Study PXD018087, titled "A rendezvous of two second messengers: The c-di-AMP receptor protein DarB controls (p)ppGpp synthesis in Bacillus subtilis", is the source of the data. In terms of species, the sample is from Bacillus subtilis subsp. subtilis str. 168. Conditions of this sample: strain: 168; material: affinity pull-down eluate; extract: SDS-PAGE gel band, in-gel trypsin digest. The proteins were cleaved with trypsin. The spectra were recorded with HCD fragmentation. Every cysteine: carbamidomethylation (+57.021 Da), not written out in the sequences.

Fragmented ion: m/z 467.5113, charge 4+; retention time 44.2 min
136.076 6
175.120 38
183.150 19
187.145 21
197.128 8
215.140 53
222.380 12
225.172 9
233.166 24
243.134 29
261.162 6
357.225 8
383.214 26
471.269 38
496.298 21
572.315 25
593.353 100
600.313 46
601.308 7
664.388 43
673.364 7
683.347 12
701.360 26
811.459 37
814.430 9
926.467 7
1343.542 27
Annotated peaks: y1 +R (175.12), y3 +AH (383.21), y4 +L (496.30), y5 +P (593.35), y6 +A (664.39), y7 +F (811.46), b3 +RIS (357.23), b4 +N (471.27), b5 +E (600.31), b6 +T (701.36), b6-18 (683.35), b8-17 (926.47), a5 (572.32), a6 (673.36), int. TL-28 (187.15), int. TL-18 (197.13), int. TL (215.14), int. IF-28 (233.17), int. LE (243.13), int. IF (261.16)
Sequence: RISNETLEIFAPLAHR
Est. probability: 0.99
Alternatives: none
Modified residues: none | Molecular formula: C83H135N25O24 | Matched intensity: 87% | Cleavages seen: 10 of 15 | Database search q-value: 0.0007 | Protein: GTP pyrophosphokinase (relA, O54408) | Residues: 162-177 | Organism: Bacillus subtilis | Precursor neutral mass: 1866.016 Da | Order taken from the database: R1-S3, L7-I9, A14-H15